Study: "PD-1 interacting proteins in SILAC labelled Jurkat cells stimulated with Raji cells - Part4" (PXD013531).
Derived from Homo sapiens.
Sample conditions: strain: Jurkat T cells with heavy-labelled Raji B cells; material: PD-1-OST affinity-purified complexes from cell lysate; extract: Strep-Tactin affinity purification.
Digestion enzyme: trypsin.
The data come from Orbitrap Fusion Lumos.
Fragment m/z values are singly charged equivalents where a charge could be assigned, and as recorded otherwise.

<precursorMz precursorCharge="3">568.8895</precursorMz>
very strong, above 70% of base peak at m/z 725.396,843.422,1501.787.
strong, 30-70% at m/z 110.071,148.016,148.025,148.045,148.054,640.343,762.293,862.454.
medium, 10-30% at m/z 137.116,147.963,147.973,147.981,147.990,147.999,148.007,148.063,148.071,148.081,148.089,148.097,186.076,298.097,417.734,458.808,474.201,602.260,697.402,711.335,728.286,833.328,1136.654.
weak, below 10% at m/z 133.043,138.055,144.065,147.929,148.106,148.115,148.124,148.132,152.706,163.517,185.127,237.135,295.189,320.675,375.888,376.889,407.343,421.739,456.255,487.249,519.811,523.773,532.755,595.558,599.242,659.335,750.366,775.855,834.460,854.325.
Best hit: C[Carbamidomethyl]HPGFEGSAC[Carbamidomethyl]QC[Carbamidomethyl]ER[Label:13C(6)15N(4)] - 0.98
Mods: carbamidomethylation on C1, carbamidomethylation on C10, carbamidomethylation on C12 and a heavy SILAC label on R14
Chemical formula: C60[13C]6H99N19[15N]4O24S3
Error: -0.7 ppm
Cleavages seen: 8 of 13
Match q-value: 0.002
From protein: Integrin beta-2 (ITGB2, P05107)
Measured neutral mass: 1703.647 Da
Matched peaks: immonium H = 110.071, a1 = 133.043, y1 = 185.127, b2 = 298.097, y3 = 474.201, b5 = 599.242, y4 = 602.260, b6 = 728.286, y5 = 762.293, y6 = 833.328, b8-H2O = 854.325